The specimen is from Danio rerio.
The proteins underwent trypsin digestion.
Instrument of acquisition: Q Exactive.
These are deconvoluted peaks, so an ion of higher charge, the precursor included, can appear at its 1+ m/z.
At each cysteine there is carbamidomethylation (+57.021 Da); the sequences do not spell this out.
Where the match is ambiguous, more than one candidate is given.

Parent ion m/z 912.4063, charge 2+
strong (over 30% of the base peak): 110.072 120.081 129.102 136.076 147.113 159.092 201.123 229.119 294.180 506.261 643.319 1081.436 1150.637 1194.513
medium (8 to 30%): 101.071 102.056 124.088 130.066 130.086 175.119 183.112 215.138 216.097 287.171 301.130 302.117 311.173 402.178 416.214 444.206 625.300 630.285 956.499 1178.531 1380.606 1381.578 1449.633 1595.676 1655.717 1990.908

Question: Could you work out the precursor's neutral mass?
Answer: Subtract 1.00728 from the m/z and multiply the result by 2: 1822.798 Da.

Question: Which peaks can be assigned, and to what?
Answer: 147.113 y1 | 294.180 y2 | 506.261 y4 | 643.319 y5 | 1081.436 y8 | 1194.513 y9 | 1380.606 y10 | 1595.676 y13 | 229.119 b2 | 444.206 b5 | 630.285 b6 | 129.102 y1-18 | 130.086 y1-17 | 625.300 y5-18 | 201.123 a2 | 416.214 a5 | 216.097 internal SGA | 402.178 internal SGAW | 102.056 imm. E | 110.072 imm. H | 120.081 imm. F | 136.076 imm. Y | 159.092 imm. W

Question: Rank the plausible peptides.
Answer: VESGAWICYDHPDFK
Match probability: 0.99

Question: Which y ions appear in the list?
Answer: y1, y2, y4, y5, y8, y9, y10 and y13.

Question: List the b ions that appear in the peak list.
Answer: b2, b5 and b6.

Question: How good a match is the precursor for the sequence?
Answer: The calculated m/z is 912.4065, so the error is -0.2 ppm.

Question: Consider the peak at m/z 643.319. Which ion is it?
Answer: The ion observed at m/z 643.319 is y5. It represents the last 5 residues (HPDFK), charge 1+.